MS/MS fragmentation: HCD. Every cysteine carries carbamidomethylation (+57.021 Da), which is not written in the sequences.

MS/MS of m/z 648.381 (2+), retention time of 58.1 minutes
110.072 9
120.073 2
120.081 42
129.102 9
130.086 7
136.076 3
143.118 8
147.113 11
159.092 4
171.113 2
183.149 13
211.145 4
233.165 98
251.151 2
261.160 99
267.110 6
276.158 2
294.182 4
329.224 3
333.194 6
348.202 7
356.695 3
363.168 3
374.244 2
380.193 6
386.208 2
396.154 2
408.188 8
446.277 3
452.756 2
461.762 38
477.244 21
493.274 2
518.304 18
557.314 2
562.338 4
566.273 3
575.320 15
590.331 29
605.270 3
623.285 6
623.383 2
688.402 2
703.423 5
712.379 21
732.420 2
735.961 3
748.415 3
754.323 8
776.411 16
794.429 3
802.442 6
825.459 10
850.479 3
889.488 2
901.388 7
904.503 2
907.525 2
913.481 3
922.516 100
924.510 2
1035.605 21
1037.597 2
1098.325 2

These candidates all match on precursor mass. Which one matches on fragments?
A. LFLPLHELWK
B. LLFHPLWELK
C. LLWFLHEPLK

Answer: A
Matched ions (b and y): 14 for A, 7 for B and 2 for C.

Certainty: very strong, 99%
Ion assignments:
mz,ion
110.072,imm. H
120.081,imm. F
129.102,y1-H2O
130.086,y1-NH3
147.113,y1
159.092,imm. W
183.149,internal-LP-CO
211.145,internal-LP
233.165,a2
251.151,internal-LH
261.160,b2
267.110,internal-HE
333.194,y2
348.202,internal-PLH
356.695,y5^2
374.244,b3
380.193,internal-LHE
446.277,y3
452.756,y7-H2O^2
461.762,y7^2
477.244,internal-PLHE
493.274,internal-LHEL
518.304,y8^2
557.314,y4-H2O
566.273,internal-HELW
575.320,y4
590.331,internal-PLHEL
712.379,y5
776.411,internal-PLHELW
825.459,y6
850.479,b7
904.503,y7-H2O
922.516,y7
1035.605,y8